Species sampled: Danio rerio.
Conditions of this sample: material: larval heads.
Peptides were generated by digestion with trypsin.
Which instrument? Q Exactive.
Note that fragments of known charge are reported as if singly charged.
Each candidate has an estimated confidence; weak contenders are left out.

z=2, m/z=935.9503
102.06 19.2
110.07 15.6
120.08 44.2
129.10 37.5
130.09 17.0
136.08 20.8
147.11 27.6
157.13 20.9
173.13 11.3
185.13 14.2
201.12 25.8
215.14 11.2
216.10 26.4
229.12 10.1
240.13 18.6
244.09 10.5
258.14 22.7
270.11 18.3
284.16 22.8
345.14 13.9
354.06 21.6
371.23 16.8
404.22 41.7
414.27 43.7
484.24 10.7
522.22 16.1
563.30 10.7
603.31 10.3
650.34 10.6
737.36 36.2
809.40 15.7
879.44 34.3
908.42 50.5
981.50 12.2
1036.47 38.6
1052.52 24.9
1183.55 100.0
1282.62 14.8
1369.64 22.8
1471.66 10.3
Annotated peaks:
  404.22 y4
  737.36 y7
  908.42 y9
  1036.47 y10
  1183.55 y11
  1282.62 y12
  1369.64 y13
  270.11 b3-H2O
  484.24 b5-H2O
  102.06 a1
  173.13 int. SL-CO
  201.12 int. SL
  215.14 int. LT
  345.14 int. DGTA
  120.08 F immonium
Proposed peptide: EASLTSVFQGNAFDGTAR (very likely)
Modifications: none
Mass error: +0.2 ppm
Share of listed intensity explained: 48%
Backbone bonds with an ion: 7 of 17
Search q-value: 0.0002
Organism: Danio rerio